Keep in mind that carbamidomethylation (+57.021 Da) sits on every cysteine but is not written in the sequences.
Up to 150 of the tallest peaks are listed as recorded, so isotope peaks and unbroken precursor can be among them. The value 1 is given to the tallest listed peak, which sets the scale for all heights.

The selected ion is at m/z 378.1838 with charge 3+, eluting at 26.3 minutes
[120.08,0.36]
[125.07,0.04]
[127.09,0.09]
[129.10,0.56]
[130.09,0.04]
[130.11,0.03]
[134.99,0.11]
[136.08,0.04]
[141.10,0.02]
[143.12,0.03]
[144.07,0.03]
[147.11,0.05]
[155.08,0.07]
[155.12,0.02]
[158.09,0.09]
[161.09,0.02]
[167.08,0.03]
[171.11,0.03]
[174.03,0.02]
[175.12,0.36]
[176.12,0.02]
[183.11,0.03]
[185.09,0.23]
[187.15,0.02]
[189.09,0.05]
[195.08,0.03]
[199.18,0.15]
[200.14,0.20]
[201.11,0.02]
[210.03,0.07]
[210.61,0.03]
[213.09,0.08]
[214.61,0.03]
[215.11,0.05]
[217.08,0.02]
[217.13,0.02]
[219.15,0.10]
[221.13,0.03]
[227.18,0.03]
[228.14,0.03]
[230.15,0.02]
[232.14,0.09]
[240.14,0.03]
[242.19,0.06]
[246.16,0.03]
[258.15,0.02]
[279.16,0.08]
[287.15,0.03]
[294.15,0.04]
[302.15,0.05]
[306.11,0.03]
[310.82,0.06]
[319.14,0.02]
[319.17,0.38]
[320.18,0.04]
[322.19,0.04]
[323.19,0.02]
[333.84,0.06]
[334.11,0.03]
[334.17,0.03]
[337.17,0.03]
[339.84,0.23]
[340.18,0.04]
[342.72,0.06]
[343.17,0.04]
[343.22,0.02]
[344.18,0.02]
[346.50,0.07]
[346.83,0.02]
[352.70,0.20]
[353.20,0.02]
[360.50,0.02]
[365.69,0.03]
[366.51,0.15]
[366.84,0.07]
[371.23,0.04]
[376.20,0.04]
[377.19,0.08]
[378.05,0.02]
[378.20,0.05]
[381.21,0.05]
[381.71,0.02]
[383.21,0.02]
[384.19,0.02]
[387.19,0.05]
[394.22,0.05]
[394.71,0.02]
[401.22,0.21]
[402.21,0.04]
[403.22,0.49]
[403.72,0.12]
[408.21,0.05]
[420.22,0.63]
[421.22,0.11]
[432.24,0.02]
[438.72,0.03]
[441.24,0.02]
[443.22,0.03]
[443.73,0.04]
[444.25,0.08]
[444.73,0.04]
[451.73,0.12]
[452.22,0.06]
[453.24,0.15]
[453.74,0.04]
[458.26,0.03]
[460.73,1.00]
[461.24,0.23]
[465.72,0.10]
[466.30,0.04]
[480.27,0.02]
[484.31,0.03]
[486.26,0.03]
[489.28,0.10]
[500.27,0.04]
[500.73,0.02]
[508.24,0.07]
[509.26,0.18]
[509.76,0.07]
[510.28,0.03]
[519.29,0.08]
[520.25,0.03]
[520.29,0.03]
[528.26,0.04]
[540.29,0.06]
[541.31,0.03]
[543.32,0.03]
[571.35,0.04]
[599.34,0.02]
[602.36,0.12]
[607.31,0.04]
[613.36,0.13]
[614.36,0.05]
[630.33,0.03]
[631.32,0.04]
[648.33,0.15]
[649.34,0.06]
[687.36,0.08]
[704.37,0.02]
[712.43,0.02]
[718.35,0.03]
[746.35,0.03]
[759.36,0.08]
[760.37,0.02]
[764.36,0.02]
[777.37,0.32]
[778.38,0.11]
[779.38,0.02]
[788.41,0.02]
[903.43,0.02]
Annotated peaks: y1 +R at 175.12, y3 +PE at 401.22, y3²⁺ at 201.11, y4²⁺ +R at 279.16, y5²⁺ +F at 352.70, y6²⁺ +T at 403.22, y7²⁺ +D at 460.73, y8²⁺ +P at 509.26, y8³⁺ at 339.84, b2 +DP at 213.09, y1-NH3 at 158.09, y3-H2O at 383.21, y3-NH3 at 384.19, y4-NH3 at 540.29, y5-NH3 at 687.36, y5-NH3²⁺ at 344.18, y6-NH3 at 788.41, y6-H2O²⁺ at 394.22, y7-NH3 at 903.43, y7-H2O²⁺ at 451.73, y7-NH3²⁺ at 452.22, b2-H2O at 195.08, a2 at 185.09, internal DTFR at 520.25, imm F at 120.08, y1 isotope at 176.12, y8³⁺ isotope at 340.18, y5²⁺ isotope at 353.20, y6²⁺ isotope at 403.72, y7²⁺ isotope at 461.24, y8²⁺ isotope at 509.76
Interpretation: DPDTFRPER, firm
Modified residues: none; Molecular formula: C48H73N15O17; Intensity explained: 38%; Backbone bonds with an ion: 7 of 8; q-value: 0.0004; Taxon: Chlamydomonas reinhardtii
Apparently also in the isolation window: LLKEEVTSGR, 3+, precursor 377.88. Ions: b2 at 227.18, y2 at 232.14, y3 at 319.17, y4 at 420.22, b4 at 484.31, y5 at 519.29, b5 at 613.36, y6 at 648.33, b6 at 712.43, y7 at 777.37

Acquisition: The analysed material came from Chlamydomonas reinhardtii. Mildly lysed cells crosslinked with DMTMM, thylakoids purified and separated by BN-PAGE; LHL4 bands excised, re-crosslinked, in-gel digested; 180 min LC gradient, Orbitrap Exploris 480, stepped HCD, charge 3-8. The peptides result from digestion with trypsin. Measured on Orbitrap Exploris 480.